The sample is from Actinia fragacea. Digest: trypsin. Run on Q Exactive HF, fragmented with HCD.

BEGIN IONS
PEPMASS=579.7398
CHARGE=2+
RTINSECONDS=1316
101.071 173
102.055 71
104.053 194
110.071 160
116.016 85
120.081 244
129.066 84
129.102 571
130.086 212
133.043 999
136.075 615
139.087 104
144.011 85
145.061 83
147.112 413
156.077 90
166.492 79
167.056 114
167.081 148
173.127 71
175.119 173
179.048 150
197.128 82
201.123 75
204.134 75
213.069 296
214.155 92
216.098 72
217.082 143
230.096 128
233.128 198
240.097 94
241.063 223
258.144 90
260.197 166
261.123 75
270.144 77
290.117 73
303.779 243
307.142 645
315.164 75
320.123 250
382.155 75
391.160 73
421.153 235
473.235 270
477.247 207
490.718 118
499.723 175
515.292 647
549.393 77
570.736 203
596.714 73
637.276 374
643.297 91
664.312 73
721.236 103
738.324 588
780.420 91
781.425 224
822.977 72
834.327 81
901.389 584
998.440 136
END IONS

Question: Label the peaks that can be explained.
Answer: {"133.043": "a1", "307.142": "y2", "136.075": "immonium Y", "738.324": "y6", "901.389": "y7", "129.102": "y1-H2O", "147.112": "y1", "637.276": "y5", "421.153": "b3", "130.086": "y1-NH3", "477.247": "y4", "570.736": "prec-H2O++", "233.128": "int PY-CO", "499.723": "y8++", "998.440": "y8", "230.096": "a2", "490.718": "y8-H2O++", "721.236": "b6-H2O", "834.327": "b7-H2O", "261.123": "int PY", "290.117": "y2-NH3"}

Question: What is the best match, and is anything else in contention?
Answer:
1. C[+57.0215]PYTC[+57.0215]GLC[+57.0215]K - 99%